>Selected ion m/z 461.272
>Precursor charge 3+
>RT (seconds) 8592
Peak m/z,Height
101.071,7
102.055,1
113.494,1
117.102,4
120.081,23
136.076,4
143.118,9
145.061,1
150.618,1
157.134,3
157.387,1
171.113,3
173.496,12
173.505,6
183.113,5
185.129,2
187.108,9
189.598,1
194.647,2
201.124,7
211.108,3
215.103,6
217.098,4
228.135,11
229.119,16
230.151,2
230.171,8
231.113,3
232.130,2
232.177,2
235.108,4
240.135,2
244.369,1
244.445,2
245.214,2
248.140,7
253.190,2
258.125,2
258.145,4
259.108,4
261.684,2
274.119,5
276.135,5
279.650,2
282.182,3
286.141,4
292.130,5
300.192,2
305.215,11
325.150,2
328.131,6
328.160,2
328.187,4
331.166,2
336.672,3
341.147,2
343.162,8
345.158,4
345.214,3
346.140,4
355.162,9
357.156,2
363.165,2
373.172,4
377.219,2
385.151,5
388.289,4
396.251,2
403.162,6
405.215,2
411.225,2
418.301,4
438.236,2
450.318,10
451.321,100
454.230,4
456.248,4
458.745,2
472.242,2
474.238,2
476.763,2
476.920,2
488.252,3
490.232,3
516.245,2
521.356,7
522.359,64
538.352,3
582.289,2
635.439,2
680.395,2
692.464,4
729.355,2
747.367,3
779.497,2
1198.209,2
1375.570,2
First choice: LDVQFSGLAK[+304.2071] (confidence 0.99)
PTMs: a TMTpro tag on K10
Monoisotopic mass: 1380.7938 Da
Intensity explained: 65%
Bond coverage: 8 of 9
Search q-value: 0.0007
Protein match: Filamin-A (Flna, Q8BTM8)
Position in protein: 907-916
Species: Mus musculus
Observed mass: 1380.794 Da
Annotation:
imm. Q: 101.071
imm. F: 120.081
internal GL-CO: 143.118
internal SG: 145.061
internal LA-CO: 157.134
internal GL: 171.113
internal LA: 185.129
internal DV-CO: 187.108
a2: 201.124
b2-H2O: 211.108
internal DV: 215.103
internal FS-H2O: 217.098
internal VQ: 228.135
b2: 229.119
internal FS: 235.108
internal SGL-H2O: 240.135
internal QF-CO: 248.140
internal SGL: 258.145
y2++: 261.684
internal FSG-H2O: 274.119
internal QF: 276.135
internal FSG: 292.130
a3: 300.192
intact tag: 305.215
b3: 328.187
internal DVQ: 343.162
internal QFS-H2O: 345.158
internal QFS: 363.165
internal FSGL: 405.215
b4-H2O: 438.236
y1: 451.321
b4: 456.248
internal DVQF: 490.232
y2: 522.359
y3: 635.439
y4: 692.464
b7-H2O: 729.355
b7: 747.367
y5: 779.497

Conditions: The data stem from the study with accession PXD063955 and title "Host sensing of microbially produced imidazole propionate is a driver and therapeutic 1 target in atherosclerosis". Species sampled: Mus musculus. Protease: trypsin. The measurements used Orbitrap Fusion as the mass spectrometer and HCD for fragmentation.